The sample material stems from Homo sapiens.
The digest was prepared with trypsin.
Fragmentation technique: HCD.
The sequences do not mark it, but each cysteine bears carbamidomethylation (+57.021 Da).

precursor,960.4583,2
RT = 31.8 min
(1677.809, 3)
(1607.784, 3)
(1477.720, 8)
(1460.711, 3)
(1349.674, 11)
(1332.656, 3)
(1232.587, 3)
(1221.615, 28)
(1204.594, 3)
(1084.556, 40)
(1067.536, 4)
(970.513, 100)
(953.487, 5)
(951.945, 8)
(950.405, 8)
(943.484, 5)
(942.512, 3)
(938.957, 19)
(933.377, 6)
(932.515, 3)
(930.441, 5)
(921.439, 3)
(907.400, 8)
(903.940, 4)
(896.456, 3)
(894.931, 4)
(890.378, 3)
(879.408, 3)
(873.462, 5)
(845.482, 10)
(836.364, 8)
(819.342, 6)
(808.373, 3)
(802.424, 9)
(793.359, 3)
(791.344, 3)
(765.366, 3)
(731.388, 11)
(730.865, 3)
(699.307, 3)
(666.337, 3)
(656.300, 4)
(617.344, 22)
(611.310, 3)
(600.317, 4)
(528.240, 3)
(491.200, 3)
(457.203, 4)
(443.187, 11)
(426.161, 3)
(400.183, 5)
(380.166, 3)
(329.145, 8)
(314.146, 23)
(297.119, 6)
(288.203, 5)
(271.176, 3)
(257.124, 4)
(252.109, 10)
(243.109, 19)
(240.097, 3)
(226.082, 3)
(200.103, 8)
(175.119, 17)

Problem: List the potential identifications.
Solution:
1) (carb)-AQAEQQHNPAANPTMIR | confident

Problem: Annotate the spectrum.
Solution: {"y9": 970.513, "y10": 1084.556, "y11": 1221.615, "b3": 314.146, "y5": 617.344, "b2": 243.109, "y1": 175.119, "b4": 443.187, "y6": 731.388, "y12": 1349.674, "internal HN": 252.109, "y7": 802.424, "internal QAE": 329.145, "b7": 836.364, "internal QA": 200.103, "b8": 950.405, "y13": 1477.720, "p-NH3++": 951.945, "b8-NH3": 933.377, "b3-NH3": 297.119, "b7-NH3": 819.342, "y9-NH3": 953.487, "y2": 288.203, "y8": 873.462, "y16-NH3++": 894.931, "internal QAEQ": 457.203, "internal QQ": 257.124, "y5-NH3": 600.317, "y10-NH3": 1067.536, "y12-NH3": 1332.656, "y11++": 611.310, "b2-NH3": 226.082, "y13-NH3": 1460.711, "b6": 699.307, "y15": 1677.809, "y2-NH3": 271.176, "b4-NH3": 426.161, "y11-NH3": 1204.594, "y12-H2O++": 666.337, "a7": 808.373, "internal QHN": 380.166}